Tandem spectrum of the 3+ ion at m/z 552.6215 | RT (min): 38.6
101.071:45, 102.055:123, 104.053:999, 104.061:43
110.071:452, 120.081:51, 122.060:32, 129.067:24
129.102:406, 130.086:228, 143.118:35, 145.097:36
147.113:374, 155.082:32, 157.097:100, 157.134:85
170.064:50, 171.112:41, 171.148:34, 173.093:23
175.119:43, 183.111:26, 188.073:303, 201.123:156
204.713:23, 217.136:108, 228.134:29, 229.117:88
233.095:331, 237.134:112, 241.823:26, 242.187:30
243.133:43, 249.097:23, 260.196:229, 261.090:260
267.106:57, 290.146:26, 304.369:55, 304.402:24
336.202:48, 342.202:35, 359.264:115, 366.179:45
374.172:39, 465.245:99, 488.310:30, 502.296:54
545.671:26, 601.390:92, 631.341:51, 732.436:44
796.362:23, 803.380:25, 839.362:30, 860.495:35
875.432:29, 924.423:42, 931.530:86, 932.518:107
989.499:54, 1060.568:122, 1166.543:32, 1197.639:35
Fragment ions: 147.113 y1+ +K, 260.196 y2+ +L, 359.264 y3+ +V, 488.310 y4+ +E, 601.390 y5+ +L, 732.436 y6+ +M, 860.495 y7+ +Q, 931.530 y8+ +A, 1060.568 y9+ +E, 1197.639 y10+ +H, 261.090 b2+ +ME, 796.362 b7+, 924.423 b8+ +Q, 129.102 y1-H2O+, 130.086 y1-NH3+, 242.187 y2-H2O+, 233.095 a2+, 201.123 int EV-CO, 229.117 int EV, 237.134 int VH, 243.133 int LE, 336.202 int VVH, 342.202 int LEV, 366.179 int VHE, 374.172 int MLE, 465.245 int EVVH, 101.071 Imm-Q, 102.055 Imm-E, 104.053 Imm-M, 110.071 Imm-H
ID: MEVVHEAQMLEVLK - 99%
Molecular formula: C72H122N18O22S2 | Monoisotopic mass: 1654.8422 Da | Precursor error: +0.3 ppm | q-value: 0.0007 | Residues the ladder does not order: M1-E2

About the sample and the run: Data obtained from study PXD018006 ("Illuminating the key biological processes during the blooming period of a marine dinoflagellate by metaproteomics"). The sample under study is from Prorocentrum donghaiense. Recorded for this sample: material: cells (field phytoplankton); setting: coastal sea, dinoflagellate bloom area; extract: tryptic peptides, high-pH reversed-phase fraction. Proteins were proteolysed with trypsin. Mass spectrometer Q Exactive HF, fragmentation HCD.